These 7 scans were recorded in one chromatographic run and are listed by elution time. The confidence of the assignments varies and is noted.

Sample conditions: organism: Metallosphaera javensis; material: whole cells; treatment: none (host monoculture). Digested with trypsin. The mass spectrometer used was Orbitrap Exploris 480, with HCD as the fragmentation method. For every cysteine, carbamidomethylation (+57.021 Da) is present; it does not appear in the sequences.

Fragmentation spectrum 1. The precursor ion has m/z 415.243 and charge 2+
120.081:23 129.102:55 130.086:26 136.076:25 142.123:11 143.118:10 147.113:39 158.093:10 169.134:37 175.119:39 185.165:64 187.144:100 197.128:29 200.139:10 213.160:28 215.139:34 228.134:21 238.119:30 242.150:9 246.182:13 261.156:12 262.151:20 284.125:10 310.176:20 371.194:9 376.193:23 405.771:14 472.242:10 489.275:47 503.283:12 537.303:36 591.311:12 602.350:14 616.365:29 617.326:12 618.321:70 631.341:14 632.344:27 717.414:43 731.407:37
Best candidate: VQIDINK [weak, 55%]
Fragment ions: 129.102 y1-H2O, 147.113 y1, 130.086 y1-NH3, 228.134 b2, 602.350 y5, 261.156 y2, 472.242 y4-NH3, 200.139 a2

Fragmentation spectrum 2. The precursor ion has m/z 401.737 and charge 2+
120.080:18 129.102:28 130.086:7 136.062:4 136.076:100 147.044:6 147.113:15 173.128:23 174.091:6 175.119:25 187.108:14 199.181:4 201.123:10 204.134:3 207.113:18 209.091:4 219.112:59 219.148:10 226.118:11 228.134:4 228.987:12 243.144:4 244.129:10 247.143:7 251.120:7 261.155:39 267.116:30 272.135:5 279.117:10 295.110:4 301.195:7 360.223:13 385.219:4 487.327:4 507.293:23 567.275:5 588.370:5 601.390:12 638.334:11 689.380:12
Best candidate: LSDLNLK [weak, 55%]; LSDLLNK [very weak, 10%]
The peaks leave doubt about the order of one residue pair.
Fragment ions, assuming the first: 129.102 y1-H2O, 173.128 a2, 147.113 y1, 689.380 y6, 201.123 b2, 130.086 y1-NH3, 487.327 y4

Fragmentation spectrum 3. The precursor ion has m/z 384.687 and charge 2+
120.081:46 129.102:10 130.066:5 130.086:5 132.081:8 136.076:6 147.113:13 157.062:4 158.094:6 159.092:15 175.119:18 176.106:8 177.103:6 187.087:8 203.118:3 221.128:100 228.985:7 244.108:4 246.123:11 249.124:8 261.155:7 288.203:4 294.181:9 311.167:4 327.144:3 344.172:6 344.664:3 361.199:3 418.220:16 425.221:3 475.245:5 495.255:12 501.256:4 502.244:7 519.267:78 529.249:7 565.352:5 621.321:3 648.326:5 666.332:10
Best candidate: SWSFGGK [very weak, 30%]
Fragment ions: 120.081 F immonium, 159.092 W immonium, 147.113 y1, 495.255 y5, 246.123 a2, 129.102 y1-H2O, 261.155 y3, 130.086 y1-NH3

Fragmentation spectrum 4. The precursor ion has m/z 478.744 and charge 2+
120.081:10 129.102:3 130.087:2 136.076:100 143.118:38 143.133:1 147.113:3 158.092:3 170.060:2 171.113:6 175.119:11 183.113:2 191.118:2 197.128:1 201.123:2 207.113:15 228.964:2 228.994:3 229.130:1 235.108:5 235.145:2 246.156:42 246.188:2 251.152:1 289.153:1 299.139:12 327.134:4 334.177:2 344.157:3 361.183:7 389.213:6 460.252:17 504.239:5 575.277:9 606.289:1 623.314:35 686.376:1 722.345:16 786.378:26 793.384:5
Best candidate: GLYYVDAR [strong, 95%]
PTMs: none
Fragment ions: 136.076 Y immonium, 246.156 y2, 143.118 a2, 623.314 y5, 786.378 y6, 460.252 y4, 299.139 int(YY-CO), 175.119 y1, 361.183 y3, 171.113 b2, 327.134 int(YY), 158.092 y1-NH3, 344.157 y3-NH3, 334.177 b3, 229.130 y2-NH3, 606.289 y5-NH3

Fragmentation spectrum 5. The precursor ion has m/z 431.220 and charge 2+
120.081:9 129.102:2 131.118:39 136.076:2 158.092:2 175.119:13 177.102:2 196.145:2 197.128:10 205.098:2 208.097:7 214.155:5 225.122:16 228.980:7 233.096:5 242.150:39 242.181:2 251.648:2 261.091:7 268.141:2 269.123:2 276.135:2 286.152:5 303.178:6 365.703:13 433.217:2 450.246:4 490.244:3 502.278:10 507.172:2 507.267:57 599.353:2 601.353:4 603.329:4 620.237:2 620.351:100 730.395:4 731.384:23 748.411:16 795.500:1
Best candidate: MEVPVMR [weak, 45%]
Fragment ions: 365.703 y6++, 175.119 y1, 502.278 y4, 261.091 b2, 233.096 a2, 601.353 y5, 730.395 y6, 158.092 y1-NH3, 251.648 y4++

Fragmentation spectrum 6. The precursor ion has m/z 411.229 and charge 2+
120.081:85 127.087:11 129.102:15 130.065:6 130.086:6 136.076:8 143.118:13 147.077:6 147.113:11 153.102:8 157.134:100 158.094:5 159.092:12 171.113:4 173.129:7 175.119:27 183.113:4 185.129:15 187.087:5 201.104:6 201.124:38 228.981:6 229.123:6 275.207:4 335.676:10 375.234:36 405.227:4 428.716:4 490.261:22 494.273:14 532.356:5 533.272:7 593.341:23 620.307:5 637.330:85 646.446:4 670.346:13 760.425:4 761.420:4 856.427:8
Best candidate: AIFDSIR [moderate, 70%]
Fragment ions: 157.134 a2, 637.330 y5, 120.081 F immonium, 201.124 int(SI), 375.234 y3, 175.119 y1, 490.261 y4, 185.129 b2, 173.129 int(SI-CO), 158.094 y1-NH3, 620.307 y5-NH3, 183.113 int(SI-H2O)

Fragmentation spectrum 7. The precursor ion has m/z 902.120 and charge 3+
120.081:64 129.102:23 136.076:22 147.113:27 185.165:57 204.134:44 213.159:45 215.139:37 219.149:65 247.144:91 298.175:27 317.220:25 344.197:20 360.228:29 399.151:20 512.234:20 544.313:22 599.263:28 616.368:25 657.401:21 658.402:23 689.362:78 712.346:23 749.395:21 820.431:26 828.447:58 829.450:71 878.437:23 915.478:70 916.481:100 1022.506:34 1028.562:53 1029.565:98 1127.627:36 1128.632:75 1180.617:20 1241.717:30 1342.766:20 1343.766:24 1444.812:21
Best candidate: no confident match
Several fragments fit a peptide of similar m/z: VFLTTLVISPDGEIIGK, charge 2, m/z 901.52; its peaks: 147.113 y1, 204.134 y2, 247.144 b2, 317.220 y3, 360.228 b3, 616.368 y6, 828.447 y8, 915.478 y9, 1028.562 y10, 1127.627 y11